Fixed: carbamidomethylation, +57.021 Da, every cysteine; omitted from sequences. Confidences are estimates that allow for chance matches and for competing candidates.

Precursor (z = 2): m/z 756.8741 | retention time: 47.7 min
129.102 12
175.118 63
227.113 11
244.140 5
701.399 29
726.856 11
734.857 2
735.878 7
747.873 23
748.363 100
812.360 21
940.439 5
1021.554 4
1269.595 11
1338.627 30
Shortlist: {"SREFYEKPTAER": "90%"}
Modified residues: none | Molecular formula: C66H101N19O22 | Monoisotopic mass: 1511.7369 Da | Explained intensity: 89% | Protein: Small ribosomal subunit protein bS21 (rpsU, P0A165) | Location: 34-45 | Species: Pseudomonas putida | Measured neutral mass: 1511.734 Da | Order taken from the database: S1-R2, E3-E6, P8-E11
Assigned peaks: {"175.118": "y1", "701.399": "y6", "1269.595": "y10", "244.140": "b2", "812.360": "b6", "940.439": "b7", "1338.627": "b11", "227.113": "b2-NH3", "747.873": "parent-H2O^2", "748.363": "parent-NH3^2"}

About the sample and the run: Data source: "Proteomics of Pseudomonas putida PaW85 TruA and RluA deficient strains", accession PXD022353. organism=Pseudomonas putida KT2440. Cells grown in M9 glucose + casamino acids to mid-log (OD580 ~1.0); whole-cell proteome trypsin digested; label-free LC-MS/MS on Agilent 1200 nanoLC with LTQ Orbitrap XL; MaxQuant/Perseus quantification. Recorded for this sample: strain: PaW85 (KT2440 isogenic); material: whole cells; genotype: rluA deletion; medium: M9 glucose + casamino acids; time: mid-log phase. Enzymatic digestion was performed using trypsin. The instrument was LTQ Orbitrap XL.